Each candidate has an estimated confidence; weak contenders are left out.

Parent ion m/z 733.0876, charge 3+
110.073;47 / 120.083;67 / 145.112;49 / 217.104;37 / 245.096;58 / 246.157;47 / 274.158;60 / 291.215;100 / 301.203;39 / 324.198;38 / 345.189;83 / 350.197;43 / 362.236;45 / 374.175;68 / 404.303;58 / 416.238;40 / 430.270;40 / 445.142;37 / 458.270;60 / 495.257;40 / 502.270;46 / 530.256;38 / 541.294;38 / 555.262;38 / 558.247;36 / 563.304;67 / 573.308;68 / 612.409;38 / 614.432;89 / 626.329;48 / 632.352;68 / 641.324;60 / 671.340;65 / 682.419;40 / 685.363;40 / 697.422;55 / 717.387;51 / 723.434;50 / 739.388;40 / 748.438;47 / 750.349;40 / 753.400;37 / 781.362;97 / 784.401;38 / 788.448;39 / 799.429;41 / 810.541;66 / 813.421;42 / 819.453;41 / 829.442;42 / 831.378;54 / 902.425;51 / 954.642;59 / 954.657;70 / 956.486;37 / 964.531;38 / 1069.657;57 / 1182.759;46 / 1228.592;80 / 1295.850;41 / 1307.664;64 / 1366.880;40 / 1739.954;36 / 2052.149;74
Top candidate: [+144.1021]-EALDEEALLDALRPLLK[+144.1021]
Confidence: 99%
Mass error: -9.1 ppm
Explained intensity: 26%
Protein's organism: Acidithiobacillus ferrooxidans
Explained peaks:
246.157	a1
291.215	y1
345.189	b2
404.303	y2
430.270	a3
458.270	b3
573.308	b4
614.432	y4
831.378	b6
902.425	b7
954.657	y7
1182.759	y9
1295.850	y10
1366.880	y11

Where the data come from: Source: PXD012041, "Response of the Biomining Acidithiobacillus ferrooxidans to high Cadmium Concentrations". The sample was taken from Acidithiobacillus ferrooxidans ATCC 53993. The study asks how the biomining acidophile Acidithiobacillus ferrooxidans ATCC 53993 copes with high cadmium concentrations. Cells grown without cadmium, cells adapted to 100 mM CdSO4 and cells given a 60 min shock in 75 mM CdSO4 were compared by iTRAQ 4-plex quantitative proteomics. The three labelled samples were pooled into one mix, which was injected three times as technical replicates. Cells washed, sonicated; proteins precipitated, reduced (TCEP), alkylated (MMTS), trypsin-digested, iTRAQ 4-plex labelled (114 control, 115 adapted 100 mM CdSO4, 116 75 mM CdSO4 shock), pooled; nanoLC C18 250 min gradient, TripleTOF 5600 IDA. Experimental condition: strain: ATCC 53993; material: cells; itraq mix: control (114), adapted to 100 mM CdSO4 (115), 60 min shock in 75 mM CdSO4 (116). Digest: trypsin. Spectrometer: TripleTOF 5600.